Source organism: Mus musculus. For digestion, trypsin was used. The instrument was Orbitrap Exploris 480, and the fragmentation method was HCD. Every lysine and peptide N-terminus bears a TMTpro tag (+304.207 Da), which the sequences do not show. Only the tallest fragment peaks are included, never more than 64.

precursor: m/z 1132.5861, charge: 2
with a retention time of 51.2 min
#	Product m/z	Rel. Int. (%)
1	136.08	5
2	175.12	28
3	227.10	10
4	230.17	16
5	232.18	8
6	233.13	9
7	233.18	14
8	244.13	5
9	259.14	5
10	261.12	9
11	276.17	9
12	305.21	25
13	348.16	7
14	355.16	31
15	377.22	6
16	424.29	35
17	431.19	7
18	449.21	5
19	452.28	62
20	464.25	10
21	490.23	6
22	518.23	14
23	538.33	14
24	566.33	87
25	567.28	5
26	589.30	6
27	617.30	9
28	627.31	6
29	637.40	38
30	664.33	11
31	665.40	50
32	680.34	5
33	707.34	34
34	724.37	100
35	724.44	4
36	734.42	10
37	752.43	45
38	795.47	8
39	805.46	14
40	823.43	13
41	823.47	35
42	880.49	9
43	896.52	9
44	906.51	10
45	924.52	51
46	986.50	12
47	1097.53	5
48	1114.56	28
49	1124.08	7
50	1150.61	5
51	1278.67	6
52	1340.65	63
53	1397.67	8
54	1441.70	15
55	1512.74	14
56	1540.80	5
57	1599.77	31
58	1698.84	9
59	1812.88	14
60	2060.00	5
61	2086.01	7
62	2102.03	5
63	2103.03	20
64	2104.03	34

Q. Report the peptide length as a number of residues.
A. It has 17 residues.

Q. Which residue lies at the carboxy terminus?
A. Arginine, R.

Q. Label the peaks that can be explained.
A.
y1 +R 175.12
y2 +T 276.17
y3 +T 377.22
y4 +S 464.25
y5 +Y 627.31
y6 +P 724.37
y7 +V 823.43
y8 +Y 986.50
y9 +Q 1114.56
y11 +PE 1340.65
y13 +AT 1512.74
y14 +S 1599.77
y15 +V 1698.84
y16 +N 1812.88
b1 +F 452.28
b2 +N 566.33
b3 +V 665.40
b4 +S 752.43
b5 +A 823.47
b6 +T 924.52
b8 +PE 1150.61
b9 +Q 1278.67
b11 +YV 1540.80
y2-NH3 259.14
y6-NH3 707.34
y9-NH3 1097.53
b4-H2O 734.42
b5-H2O 805.46
b6-H2O 906.51
a1 424.29
a2 538.33
a3 637.40
a4 724.44
a5 795.47
a6 896.52
p-NH3^2 1124.08
PE internal 227.10
PY-CO internal 233.13
PY internal 261.12
PYS internal 348.16
PEQ internal 355.16
PYST internal 449.21
PEQY internal 518.23
PEQYV internal 617.30
Y immonium 136.08
cleaved tag 305.21

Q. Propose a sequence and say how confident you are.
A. FNVSATPEQYVPYSTTR (99%)

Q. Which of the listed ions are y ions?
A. y1, y2, y3, y4, y5, y6, y7, y8, y9, y11, y13, y14, y15 and y16.

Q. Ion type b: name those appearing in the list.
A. b1, b2, b3, b4, b5, b6, b8, b9 and b11.

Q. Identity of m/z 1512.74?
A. The ion observed at m/z 1512.74 is y13. It represents the last 13 residues (ATPEQYVPYSTTR), charge 1+.